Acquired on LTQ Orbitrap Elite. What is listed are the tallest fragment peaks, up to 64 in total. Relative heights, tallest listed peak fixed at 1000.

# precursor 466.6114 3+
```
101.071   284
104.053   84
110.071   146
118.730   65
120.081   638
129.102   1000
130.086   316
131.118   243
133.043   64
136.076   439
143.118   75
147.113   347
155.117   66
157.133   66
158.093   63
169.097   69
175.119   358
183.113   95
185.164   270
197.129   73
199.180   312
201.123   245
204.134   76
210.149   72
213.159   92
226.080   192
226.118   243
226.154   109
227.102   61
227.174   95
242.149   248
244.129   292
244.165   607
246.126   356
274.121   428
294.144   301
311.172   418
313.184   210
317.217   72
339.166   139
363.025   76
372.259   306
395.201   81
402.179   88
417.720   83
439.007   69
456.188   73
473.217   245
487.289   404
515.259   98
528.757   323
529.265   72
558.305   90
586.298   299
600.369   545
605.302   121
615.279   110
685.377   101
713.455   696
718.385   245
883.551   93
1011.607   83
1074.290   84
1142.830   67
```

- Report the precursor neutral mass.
  Evaluating 3 × (m/z − 1.00728) gives 1396.812 Da.

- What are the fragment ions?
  [(147.11, "y1"), (244.17, "y2"), (372.26, "y3"), (487.29, "y4"), (600.37, "y5"), (713.46, "y6"), (883.55, "y8"), (1011.61, "y9"), (274.12, "b2"), (515.26, "b4"), (586.30, "b5"), (685.38, "b6"), (129.10, "y1-H2O"), (130.09, "y1-NH3"), (226.15, "y2-H2O"), (246.13, "a2"), (558.31, "a5"), (313.18, "internal IQA"), (402.18, "internal C[Carbamidomethyl]IQ"), (473.22, "internal C[Carbamidomethyl]IQA"), (101.07, "imm(Q)"), (133.04, "imm(C(cam))")]

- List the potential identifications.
  IC[Carbamidomethyl]IQAVLLDKPK
Conf.: secure
Lower-ranked matches: nothing close

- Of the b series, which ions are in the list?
  b2, b4, b5 and b6.

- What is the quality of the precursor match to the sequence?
  Against the calculated m/z of 466.6110, the error is +0.8 ppm.

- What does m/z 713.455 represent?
  You are looking at y6 at m/z 713.455, which corresponds to the last 6 residues (LLDKPK), charge 1+.